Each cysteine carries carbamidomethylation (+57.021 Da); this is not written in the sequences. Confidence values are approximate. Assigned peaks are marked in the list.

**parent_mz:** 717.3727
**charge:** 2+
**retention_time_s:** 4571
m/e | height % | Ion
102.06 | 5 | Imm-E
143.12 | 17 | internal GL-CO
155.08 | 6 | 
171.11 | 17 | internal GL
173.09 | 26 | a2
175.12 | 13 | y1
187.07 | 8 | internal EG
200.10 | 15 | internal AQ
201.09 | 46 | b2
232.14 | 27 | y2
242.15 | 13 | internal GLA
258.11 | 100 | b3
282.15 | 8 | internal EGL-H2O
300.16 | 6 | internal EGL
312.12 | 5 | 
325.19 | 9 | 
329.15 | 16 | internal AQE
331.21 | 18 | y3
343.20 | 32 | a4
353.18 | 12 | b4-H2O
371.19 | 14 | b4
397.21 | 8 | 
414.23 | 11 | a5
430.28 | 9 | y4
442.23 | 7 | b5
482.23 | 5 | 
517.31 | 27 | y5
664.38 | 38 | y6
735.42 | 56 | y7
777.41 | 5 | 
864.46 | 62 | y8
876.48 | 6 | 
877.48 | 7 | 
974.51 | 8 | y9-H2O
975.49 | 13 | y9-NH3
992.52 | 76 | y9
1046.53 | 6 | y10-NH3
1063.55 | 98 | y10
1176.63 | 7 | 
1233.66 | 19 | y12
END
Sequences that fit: {"AEGLAQEAFSVVGR": "99%"}
Calculated monoisotopic mass: 1432.7310 Da
Share of listed intensity explained: 93%
Residues whose order the peaks leave open: A1-E2

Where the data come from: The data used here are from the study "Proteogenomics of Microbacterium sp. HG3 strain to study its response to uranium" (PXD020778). The sample was prepared from Microbacterium sp. Sample details: strain: HG3. Proteins were subjected to digestion with trypsin. The peptides were measured on Q Exactive HF.